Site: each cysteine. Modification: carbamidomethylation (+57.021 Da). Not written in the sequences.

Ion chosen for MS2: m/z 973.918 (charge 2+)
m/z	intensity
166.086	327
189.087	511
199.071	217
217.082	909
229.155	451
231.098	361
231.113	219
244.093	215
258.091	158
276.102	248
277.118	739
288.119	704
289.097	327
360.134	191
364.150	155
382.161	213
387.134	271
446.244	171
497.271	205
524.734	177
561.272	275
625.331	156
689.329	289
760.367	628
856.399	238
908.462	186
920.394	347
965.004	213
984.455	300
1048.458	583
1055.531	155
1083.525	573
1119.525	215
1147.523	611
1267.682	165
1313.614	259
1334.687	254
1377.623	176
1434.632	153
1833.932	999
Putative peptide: KM[+15.9949]GLDQACQVTEGMSEF
Confidence: very high
Modified residues: oxidation on M2
Elemental formula: C79H127N21O30S3
Bonds covered: 11 of 16
Measured neutral mass: 1945.821 Da
Residues whose order the peaks leave open: K1-L4, T11-E12, S15-E16
Peak labels:
* 166.09 = y1+
* 258.09 = internal-GMS-H2O
* 276.10 = internal-GMS
* 277.12 = y2-H2O+
* 288.12 = internal-TEG
* 360.13 = internal-QAC
* 364.15 = y3-H2O+
* 382.16 = y3+
* 446.24 = b4+
* 497.27 = b5-CH4SO+
* 524.73 = b9++
* 561.27 = b5+
* 625.33 = b6-CH4SO+
* 689.33 = b6+
* 760.37 = b7+
* 856.40 = b8-CH4SO+
* 920.39 = b8+
* 984.46 = b9-CH4SO+
* 1048.46 = b9+
* 1083.53 = b10-CH4SO+
* 1119.53 = a10+
* 1147.52 = b10+
* 1313.61 = b12-CH4SO+
* 1377.62 = b12+
* 1434.63 = b13+

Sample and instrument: The sample derives from Caenorhabditis elegans. Sample details: strain: syp-4::ha(ie29); gfp::cosa-1(meIs8); genotype: HA-tagged SYP-4, GFP-tagged COSA-1; material: meiotic nuclei from germline; time: young adult (48 hours after L1); medium: peptone-enriched nematode growth medium with E. coli OP50; treatment: bait: anti-HA antibody (SYP-4::HA); extract: anti-HA immunoprecipitation, in-gel digestion. Digested with chymotrypsin.